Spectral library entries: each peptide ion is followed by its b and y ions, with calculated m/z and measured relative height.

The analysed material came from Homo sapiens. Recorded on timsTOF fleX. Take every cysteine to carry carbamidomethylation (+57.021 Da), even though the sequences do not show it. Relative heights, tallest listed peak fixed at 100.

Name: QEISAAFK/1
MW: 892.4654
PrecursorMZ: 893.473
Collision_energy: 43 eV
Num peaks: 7
258.108 57 b2
371.193 85 b3
436.255 71 y4
458.225 29 b4
600.299 100 b6
636.372 66 y6
747.367 62 b7

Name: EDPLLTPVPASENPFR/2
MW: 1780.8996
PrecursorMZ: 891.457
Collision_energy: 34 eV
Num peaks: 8
419.240 35 y3
568.298 70 b5
669.345 100 b6
749.358 59 y6
865.467 68 b8
917.448 61 y8
1113.569 43 y10
1214.616 58 y11

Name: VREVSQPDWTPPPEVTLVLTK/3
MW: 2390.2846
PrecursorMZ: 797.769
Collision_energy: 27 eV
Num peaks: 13
597.361 100 y11++
599.796 50 b10++
647.884 83 y12++
699.378 12 b6
798.438 36 y14++
911.458 14 b8
966.497 14 b17++
999.608 14 y9
1016.031 41 b18++
1096.661 21 y10
1097.537 21 b9
1193.714 49 y11
1198.585 5 b10

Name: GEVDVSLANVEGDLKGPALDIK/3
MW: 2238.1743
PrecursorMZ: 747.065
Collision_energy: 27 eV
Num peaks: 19
260.197 41 y2
286.140 8 b3
401.167 67 b4
477.803 59 y9++
500.235 35 b5
563.827 64 y11++
587.267 51 b6
628.348 39 y12++
700.351 35 b7
713.419 38 y7
734.904 66 y14++
770.422 100 y15++
771.388 57 b8
826.965 37 y16++
870.481 74 y17++
885.431 81 b9
920.015 53 y18++
977.528 99 y19++
1027.062 68 y20++

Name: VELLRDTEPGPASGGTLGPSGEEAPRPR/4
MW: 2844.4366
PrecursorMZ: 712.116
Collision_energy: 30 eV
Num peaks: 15
555.793 77 b10++
576.791 62 y11++
604.320 53 b11++
711.865 44 b14++
712.368 64 y14++
725.405 64 y6
726.414 35 b6
740.879 68 y15++
784.395 89 y16++
827.462 24 b7
854.448 73 y7
868.440 100 y18++
956.505 39 b8
1110.579 38 b10
1366.707 8 y13

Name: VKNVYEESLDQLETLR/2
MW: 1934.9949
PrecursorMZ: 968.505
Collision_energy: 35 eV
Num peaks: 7
342.214 76 b3
441.282 78 b4
518.293 100 y4
604.345 42 b5
733.388 90 b6
1062.547 10 b9
1074.579 96 y9